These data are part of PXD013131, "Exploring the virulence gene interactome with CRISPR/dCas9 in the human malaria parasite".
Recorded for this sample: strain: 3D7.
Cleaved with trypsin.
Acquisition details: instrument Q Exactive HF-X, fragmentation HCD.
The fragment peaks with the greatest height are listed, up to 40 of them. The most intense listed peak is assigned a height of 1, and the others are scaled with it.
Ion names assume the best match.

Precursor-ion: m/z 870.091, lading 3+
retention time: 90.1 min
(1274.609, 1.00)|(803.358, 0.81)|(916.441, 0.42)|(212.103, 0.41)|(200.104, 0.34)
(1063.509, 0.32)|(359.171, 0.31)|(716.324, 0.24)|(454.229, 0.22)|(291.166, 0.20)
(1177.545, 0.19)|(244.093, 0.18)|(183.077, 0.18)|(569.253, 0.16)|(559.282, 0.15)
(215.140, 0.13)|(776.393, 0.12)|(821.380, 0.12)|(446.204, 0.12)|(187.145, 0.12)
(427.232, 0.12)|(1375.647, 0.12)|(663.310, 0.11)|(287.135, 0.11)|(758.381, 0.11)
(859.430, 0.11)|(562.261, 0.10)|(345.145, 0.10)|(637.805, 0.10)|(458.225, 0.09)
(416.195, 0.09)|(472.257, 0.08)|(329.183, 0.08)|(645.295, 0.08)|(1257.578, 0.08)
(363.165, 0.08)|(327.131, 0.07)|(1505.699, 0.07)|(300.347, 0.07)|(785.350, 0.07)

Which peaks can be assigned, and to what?
183.077: b2-NH3
187.145: int(TI-CO)
200.104: b2
212.103: int(PN)
215.140: int(TI)
244.093: int(NE)
287.135: b3
291.166: y3
329.183: int(TLN)
359.171: int(PNF)
363.165: int(QSF)
416.195: b4-H2O
454.229: y4
458.225: int(TLNE)
472.257: int(PNFI)
562.261: b5
569.253: y5
637.805: y11++
645.295: b6-H2O
663.310: b6
716.324: y6
758.381: b7-H2O
776.393: b7
785.350: y7-H2O
803.358: y7
859.430: b8-H2O
916.441: y8
1063.509: y9
1177.545: y10
1257.578: y11-NH3
1274.609: y11
1375.647: y12

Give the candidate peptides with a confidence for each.
AQSFQTITLNETPNFISFDYSGK (0.99)

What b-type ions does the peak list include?
b2, b3, b5, b6 and b7.

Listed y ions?
y3, y4, y5, y6, y7, y8, y9, y10, y11 and y12.

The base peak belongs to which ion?
m/z: 1274.609 | Ion: y11 | Description: the last 11 residues (PNFISFDYSGK), charge 1+

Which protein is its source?
Pre-mRNA-processing factor 19 (PF3D7_0308600, O77325), residues 451 to 473.